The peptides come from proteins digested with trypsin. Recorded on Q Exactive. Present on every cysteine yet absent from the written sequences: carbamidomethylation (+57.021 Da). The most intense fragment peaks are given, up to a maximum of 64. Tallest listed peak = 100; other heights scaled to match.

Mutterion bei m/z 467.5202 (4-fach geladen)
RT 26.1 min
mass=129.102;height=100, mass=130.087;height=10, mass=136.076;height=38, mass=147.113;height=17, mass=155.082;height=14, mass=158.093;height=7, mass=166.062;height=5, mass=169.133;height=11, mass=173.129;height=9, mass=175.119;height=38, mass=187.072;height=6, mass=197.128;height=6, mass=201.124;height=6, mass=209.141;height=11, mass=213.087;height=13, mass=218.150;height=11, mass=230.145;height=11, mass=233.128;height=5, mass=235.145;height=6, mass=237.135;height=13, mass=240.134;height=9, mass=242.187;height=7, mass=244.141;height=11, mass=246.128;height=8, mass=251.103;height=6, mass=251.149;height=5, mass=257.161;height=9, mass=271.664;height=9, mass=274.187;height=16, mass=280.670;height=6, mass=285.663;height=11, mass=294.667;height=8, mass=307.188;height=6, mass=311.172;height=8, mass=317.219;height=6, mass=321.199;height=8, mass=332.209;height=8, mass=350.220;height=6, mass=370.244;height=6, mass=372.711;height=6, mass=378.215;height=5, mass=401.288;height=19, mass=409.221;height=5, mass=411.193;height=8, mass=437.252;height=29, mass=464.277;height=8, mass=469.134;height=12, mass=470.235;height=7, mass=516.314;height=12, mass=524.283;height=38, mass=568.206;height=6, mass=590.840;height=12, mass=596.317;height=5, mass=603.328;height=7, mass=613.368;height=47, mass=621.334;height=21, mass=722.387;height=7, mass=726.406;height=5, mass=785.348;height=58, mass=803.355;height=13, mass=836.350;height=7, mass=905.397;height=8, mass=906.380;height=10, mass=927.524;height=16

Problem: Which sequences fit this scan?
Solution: HVIHTVGPVGEKPDLLR 99%

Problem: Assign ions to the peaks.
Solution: y5 613.368; y1 175.119; y3 401.288; y8 927.524; b2 237.135; y11^2+ 590.840; y4 516.314; a2 209.141; b4^2+ 244.141; b5-18^2+ 285.663; b3-18 332.209; b5^2+ 294.667; internal GPVG 311.172; y1-17 158.093; b3 350.220; y5^2+ 307.188; b7^2+ 372.711; b7-18 726.406

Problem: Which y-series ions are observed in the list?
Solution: y1, y3, y4, y5, y8 and y11.